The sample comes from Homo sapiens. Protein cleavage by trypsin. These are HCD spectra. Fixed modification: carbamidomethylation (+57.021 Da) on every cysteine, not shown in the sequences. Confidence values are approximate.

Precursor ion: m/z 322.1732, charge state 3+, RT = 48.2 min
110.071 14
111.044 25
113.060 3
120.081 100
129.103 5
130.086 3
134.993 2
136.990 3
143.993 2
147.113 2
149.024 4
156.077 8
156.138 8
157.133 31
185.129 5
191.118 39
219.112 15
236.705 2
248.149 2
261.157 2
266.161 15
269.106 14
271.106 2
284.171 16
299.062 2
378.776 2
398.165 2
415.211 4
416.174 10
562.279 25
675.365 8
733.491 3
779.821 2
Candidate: AFALFMHK (0.99)
Modified residues: none
Matched intensity: 81%
Bond coverage: 6 of 7
Measured neutral mass: 963.498 Da
Stretches of unproven order: A1-F2
Fragment matches: y(1) (147.11), y(2) (284.17), y(3) (415.21), y(4) (562.28), y(5) (675.37), b(2) (219.11), y(1)-18 (129.10), y(1)-17 (130.09), y(2)-18 (266.16), a(2) (191.12), internal AL-28 (157.13), internal AL (185.13), internal LF (261.16), internal MH (269.11), internal FMH (416.17), Imm-H (110.07), Imm-F (120.08)